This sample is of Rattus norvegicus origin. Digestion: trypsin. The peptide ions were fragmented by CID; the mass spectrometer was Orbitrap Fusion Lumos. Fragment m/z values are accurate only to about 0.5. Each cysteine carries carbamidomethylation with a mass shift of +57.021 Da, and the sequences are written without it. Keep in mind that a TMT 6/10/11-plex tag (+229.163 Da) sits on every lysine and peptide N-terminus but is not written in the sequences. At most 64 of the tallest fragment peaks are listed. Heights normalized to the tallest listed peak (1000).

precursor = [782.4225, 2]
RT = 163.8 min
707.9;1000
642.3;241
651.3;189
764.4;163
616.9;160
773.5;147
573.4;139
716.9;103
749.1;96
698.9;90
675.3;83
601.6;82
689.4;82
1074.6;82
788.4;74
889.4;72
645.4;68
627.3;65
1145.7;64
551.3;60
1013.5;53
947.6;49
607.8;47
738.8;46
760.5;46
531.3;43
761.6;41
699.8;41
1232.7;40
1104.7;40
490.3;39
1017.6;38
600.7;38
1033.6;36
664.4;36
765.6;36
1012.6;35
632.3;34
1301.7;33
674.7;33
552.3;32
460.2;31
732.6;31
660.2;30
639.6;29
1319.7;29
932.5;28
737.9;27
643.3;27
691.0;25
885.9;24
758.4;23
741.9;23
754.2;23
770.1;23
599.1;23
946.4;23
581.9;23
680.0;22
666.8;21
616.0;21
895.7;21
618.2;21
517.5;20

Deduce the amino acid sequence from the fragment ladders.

The precursor ion (m/z 782.4225, charge 2+) has a neutral mass of 1562.830 Da.

The y ions, taken from the C-terminus, build up from water plus a proton (19.018):
y? 490.3: +471.3 = perhaps K(+229.16) + N (order unknown)
y? 675.3: +185.0 = perhaps A + N, or G + Q (order unknown)
y? 932.5: +257.2 = perhaps A + W, or C(+57.02) + P, or E + Q, or R + T (order unknown)
y? 1033.6: +101.1 = T
y? 1104.7: +71.1 = A
MH+ - last y ion: 459.1 = perhaps D + D, or E + T, or M + V, after taking off the terminal +229.16 (order unknown)

Reading from the N-terminal end, the b series starts at a proton (1.007):
b? 531.3: +530.3 = perhaps D + W, after taking off the terminal +229.16 (order unknown)
b? 632.3: +101.0 = T
b? 689.4: +57.1 = G
b? 788.4: +99.0 = V
b? 889.4: +101.0 = T
b? 1074.6: +185.2 = perhaps A + N, or G + Q (order unknown)
b? 1145.7: +71.1 = A
b? 1232.7: +87.0 = S
b? 1319.7: +87.0 = S
MH+ less water exceeds the last b ion by 226.1, corresponding to perhaps E + P, or L/I + L/I (order unknown)

So far the sequence reads {459.1}ATGVT{185.2}ASS{226.1}, with masses in place of the unread parts.

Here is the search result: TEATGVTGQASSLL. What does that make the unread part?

(+229.16)-TE weighs 459.253, for the gap of 459.1.
GQ weighs 185.080, for the gap of 185.2.
LL weighs 226.168, for the gap of 226.1.
Peptide mass: 1562.835 Da (calculated).

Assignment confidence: 99%
Annotated peaks:
490.3	y5
675.3	y7
932.5	y10
1033.6	y11
1104.7	y12
531.3	b3
632.3	b4
689.4	b5
788.4	b6
889.4	b7
1074.6	b9
1145.7	b10
1232.7	b11
1319.7	b12
758.4	y8-H2O
1301.7	b12-H2O
760.5	a6
773.5	precursor-H2O++